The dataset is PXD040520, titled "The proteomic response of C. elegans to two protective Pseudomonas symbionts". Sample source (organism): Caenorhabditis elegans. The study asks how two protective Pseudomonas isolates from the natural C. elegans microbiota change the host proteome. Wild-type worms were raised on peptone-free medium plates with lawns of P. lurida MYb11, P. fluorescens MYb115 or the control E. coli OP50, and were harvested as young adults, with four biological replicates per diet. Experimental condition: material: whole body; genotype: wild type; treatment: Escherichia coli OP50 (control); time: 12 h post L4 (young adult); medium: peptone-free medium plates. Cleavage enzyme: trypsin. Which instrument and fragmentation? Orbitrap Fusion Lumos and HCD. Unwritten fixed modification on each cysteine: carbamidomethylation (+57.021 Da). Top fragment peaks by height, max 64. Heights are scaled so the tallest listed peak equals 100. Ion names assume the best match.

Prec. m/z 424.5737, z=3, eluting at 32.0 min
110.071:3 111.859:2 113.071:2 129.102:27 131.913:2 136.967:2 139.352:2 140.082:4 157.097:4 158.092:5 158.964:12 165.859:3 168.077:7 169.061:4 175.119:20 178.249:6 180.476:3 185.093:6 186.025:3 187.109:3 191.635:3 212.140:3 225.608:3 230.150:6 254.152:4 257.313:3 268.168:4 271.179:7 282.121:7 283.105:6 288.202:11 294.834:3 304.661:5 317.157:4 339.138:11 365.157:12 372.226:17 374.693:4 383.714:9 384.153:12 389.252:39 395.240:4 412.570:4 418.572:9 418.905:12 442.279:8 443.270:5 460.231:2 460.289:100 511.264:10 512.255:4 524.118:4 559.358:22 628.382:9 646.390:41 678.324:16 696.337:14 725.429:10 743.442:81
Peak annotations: 175.12 is y1; 288.20 is y2; 389.25 is y3; 460.29 is y4; 559.36 is y5; 646.39 is y6; 743.44 is y7; 372.23 is y7^2+; 271.18 is y2-NH3; 442.28 is y4-H2O; 628.38 is y6-H2O; 725.43 is y7-H2O; 168.08 is b2-H2O; 169.06 is b2-NH3; 282.12 is b3-H2O; 283.11 is b3-NH3; 384.15 is b4-NH3; 511.26 is b5-H2O; 304.66 is b6-H2O^2+; 696.34 is b7-NH3; 158.09 is a2; 418.57 is precursor-H2O^3+; 157.10 is internal PS-CO; 185.09 is internal PS; 187.11 is internal SV; 212.14 is internal TK-H2O; 230.15 is internal TK; 418.91 is precursor-H2O^3+ isotope
Proposed sequence: QGNTKPSVATLR, very high
Modified residues: none; Formula: C53H94N18O18; Calculated mass: 1270.6993 Da; Mass error: -0.1 ppm; Share of listed intensity explained: 74%; Cleavages seen: 7 of 11; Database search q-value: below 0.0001; Source protein: Putative aminopeptidase W07G4.4 (lap-2, Q27245); Protein positions: 450-461; Observed mass: 1270.699 Da; Order not fixed by the main ion series: Q1-K5